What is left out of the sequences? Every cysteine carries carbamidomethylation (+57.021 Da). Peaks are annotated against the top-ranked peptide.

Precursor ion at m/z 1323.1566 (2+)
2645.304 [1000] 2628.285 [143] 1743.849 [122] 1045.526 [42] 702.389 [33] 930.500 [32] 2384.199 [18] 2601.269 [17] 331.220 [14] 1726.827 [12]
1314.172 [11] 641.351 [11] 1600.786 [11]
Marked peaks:
331.22 y2
641.35 internal-PTLTLD
702.39 y5
930.50 y7
1045.53 y8
1600.79 b15
1726.83 y15-NH3
1743.85 y15
2384.20 y21
2645.30 prec
Candidates:
1) NFPTLTLDNGAEVLDDLDEIERR [very likely, 90%]
Mods: none; Matched intensity: 88%; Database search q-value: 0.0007; Protein: CLIC N-terminal domain-containing protein (NEMVEDRAFT_v1g242968, A7S5C0)

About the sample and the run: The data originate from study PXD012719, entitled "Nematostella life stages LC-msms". The material is from Nematostella vectensis. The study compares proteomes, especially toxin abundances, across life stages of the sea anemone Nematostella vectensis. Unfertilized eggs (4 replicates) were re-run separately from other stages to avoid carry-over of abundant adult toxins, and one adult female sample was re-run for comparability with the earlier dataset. The sample was digested using trypsin. What were the spectra measured on? Q Exactive. Peaks come from MaxQuant's processed lists, in which most multiply charged fragments are given as 1+.